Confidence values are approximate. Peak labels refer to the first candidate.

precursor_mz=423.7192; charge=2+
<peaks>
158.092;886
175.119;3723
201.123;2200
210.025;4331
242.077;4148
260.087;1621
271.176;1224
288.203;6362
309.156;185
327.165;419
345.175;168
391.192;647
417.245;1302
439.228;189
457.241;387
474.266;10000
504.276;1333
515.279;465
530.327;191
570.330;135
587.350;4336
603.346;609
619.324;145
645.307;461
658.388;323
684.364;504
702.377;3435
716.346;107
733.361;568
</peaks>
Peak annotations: y1 +R (175.119), y2 +L (288.203), y3 +E (417.245), y4 +G (474.266), y5 +L (587.350), y6 +D (702.377), b3 +GSD (260.087), y1-17 (158.092), y2-17 (271.176), y4-17 (457.241), y6-18 (684.364), b3-18 (242.077)
Best candidate: GSDLGELR
Estimated confidence: confident, 99%
Modified residues: none | Elemental formula: C34H59N11O14 | Theoretical neutral mass: 845.4243 Da | Bonds covered: 6 of 7 | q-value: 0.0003 | From protein: Transferrin receptor protein 1 (tfr1a, A0A1S3QWQ7) | Location: 209-216 | Residues the ladder does not order: G1-S2

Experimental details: Species sampled: Salmo salar. Sample details: material: blood plasma. Enzyme: trypsin. Data acquired on Q Exactive.